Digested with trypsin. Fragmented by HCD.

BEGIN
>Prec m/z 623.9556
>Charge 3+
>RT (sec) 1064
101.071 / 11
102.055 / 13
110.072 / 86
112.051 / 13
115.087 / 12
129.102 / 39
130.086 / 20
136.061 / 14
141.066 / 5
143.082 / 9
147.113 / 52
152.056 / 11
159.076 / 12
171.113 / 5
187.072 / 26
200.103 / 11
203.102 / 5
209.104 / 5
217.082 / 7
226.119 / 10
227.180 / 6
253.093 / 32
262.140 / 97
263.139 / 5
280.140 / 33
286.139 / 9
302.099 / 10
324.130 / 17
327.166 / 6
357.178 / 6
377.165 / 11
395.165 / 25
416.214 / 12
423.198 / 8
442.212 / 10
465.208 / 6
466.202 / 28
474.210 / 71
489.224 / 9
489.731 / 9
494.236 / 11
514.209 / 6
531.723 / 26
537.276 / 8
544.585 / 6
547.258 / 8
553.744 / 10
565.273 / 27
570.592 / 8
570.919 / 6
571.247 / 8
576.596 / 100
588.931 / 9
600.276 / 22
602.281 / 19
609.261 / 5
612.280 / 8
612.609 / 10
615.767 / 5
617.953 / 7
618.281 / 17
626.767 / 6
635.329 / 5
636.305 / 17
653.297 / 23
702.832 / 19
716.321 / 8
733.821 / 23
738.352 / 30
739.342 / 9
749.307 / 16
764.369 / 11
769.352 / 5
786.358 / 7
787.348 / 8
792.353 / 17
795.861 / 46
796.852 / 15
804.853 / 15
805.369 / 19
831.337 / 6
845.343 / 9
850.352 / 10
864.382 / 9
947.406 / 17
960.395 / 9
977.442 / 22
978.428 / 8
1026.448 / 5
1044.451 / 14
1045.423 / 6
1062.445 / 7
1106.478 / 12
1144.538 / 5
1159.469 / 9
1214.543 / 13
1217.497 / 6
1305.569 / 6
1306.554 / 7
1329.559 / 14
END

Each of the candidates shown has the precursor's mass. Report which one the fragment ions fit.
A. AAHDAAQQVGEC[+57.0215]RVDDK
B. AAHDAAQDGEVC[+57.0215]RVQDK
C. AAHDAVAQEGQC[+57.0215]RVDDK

C.

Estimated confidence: 99%
Marked peaks: 101.071 [immonium Q] | 102.055 [immonium E] | 110.072 [immonium H] | 115.087 [a2+] | 129.102 [y1-H2O+] | 130.086 [y1-NH3+] | 143.082 [b2+] | 147.113 [y1+] | 159.076 [internal DA-CO] | 171.113 [internal AV] | 187.072 [internal DA] | 200.103 [internal AQ] | 209.104 [internal AH] | 253.093 [internal HD] | 262.140 [y2+] | 280.140 [b3+] | 286.139 [internal DAV] | 324.130 [internal AHD] | 357.178 [internal DAVA] | 377.165 [y3+] | 395.165 [b4+] | 423.198 [internal HDAV] | 466.202 [b5+] | 489.224 [y8++] | 489.731 [y8++ 13C] | 537.276 [a6+] | 547.258 [b6-H2O+] | 553.744 [y9++] | 565.273 [b6+] | 576.596 [y15+++] | 600.276 [y16+++] | 609.261 [y10-NH3++] | 617.953 [p-H2O+++] | 618.281 [p-NH3+++] | 636.305 [b7+] | 653.297 [y11++] | 702.832 [y12++] | 738.352 [y13++] | 764.369 [b8+] | 787.348 [y14-NH3++] | 792.353 [y6+] | 795.861 [y14++] | 804.853 [b15++] | 864.382 [y15++] | 977.442 [y8+] | 1106.478 [y9+] | 1305.569 [y11+]